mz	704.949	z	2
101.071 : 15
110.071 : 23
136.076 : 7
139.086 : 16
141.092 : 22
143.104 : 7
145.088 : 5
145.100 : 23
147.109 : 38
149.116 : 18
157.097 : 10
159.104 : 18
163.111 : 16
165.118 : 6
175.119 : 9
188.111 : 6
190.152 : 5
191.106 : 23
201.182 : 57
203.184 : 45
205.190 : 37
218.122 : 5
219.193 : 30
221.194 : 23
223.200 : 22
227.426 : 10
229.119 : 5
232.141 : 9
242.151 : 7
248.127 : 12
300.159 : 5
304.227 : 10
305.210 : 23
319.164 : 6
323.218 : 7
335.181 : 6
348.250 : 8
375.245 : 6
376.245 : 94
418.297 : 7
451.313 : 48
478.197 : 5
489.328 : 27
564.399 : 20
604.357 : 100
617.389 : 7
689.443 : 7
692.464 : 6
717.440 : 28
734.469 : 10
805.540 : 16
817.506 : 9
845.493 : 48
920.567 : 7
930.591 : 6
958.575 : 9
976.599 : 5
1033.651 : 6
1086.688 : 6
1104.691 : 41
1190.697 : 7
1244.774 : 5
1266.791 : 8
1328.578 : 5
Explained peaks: 101.071 (imm Q) | 305.210 (cleaved tag) | 348.250 (a1) | 376.245 (b1) | 451.313 (y1) | 489.328 (b2) | 564.399 (y2) | 604.357 (b3) | 689.443 (a4) | 692.464 (y3) | 717.440 (b4) | 805.540 (y4) | 817.506 (a5) | 845.493 (b5) | 920.567 (y5) | 930.591 (a6) | 958.575 (b6) | 1033.651 (y6)
Matches: {"[iTRAQ8plex]-ALDLQIK[iTRAQ8plex]": "98%"}
Mods: an iTRAQ 8-plex tag on the N-terminus and an iTRAQ 8-plex tag on K7
Elemental formula: C50[13C]14H113N15[15N]2O17
Calculated mass: 1407.8911 Da
Share of listed intensity explained: 42%
Cleavages seen: 6 of 6
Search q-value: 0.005
Precursor neutral mass: 1407.883 Da
Residues whose order the peaks leave open: none

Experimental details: The sample was sourced from Capra hircus. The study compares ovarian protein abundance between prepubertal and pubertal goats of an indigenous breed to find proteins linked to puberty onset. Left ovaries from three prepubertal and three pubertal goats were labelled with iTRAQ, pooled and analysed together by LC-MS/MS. Sample details: strain: Anhui white goat; material: ovary; itraq mix: prepubertal and pubertal ovaries. The enzyme used for digestion was trypsin. Tandem mass spectra were obtained on Q Exactive HF.